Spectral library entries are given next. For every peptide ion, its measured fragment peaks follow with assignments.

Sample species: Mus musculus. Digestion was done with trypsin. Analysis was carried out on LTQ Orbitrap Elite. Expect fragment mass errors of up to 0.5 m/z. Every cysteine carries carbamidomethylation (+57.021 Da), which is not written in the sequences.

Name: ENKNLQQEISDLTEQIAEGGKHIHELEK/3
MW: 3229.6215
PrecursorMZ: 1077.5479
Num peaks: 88
389.21 1
518.39 1
574.37 2
581.31 1
639.11 1
655.34 2
674.97 1
727.32 1
730.90 2 y13++
731.59 1
769.47 1
786.35 1
804.48 1
860.28 1
877.28 1
902.43 2
903.05 1
905.68 2
948.66 1
966.54 5
967.54 4
980.61 4
986.50 2
991.10 2
996.73 8 y26+++
997.71 3
1017.71 1
1022.48 1
1023.50 12
1025.21 2
1028.57 1
1029.56 10
1035.17 15
1042.40 3
1043.13 7
1051.45 100
1052.55 1
1053.70 1
1058.95 2
1059.71 1
1060.45 7
1065.47 2
1066.27 22
1067.83 4 y19++
1123.92 1
1124.66 4
1125.45 1
1147.66 2
1148.67 1
1171.87 1
1180.64 1
1188.78 6 y21++
1189.71 3
1243.85 3
1244.66 3
1252.62 2 y22++
1253.34 6
1271.51 1
1276.74 1
1277.89 1
1279.96 2
1281.51 1
1288.69 1
1289.42 1
1299.44 2
1300.62 2
1308.13 6
1309.01 5
1316.81 4 y23++
1317.63 3
1347.65 3 y12
1348.66 3 y12 iso1
1349.85 2
1353.46 2
1357.39 2
1358.44 2
1365.65 1
1373.16 3 y24++
1374.04 6
1395.59 1
1413.46 2
1414.20 1
1421.64 2
1422.55 2
1429.97 1
1430.88 13
1431.95 1
1478.76 1
Confidence: 0.99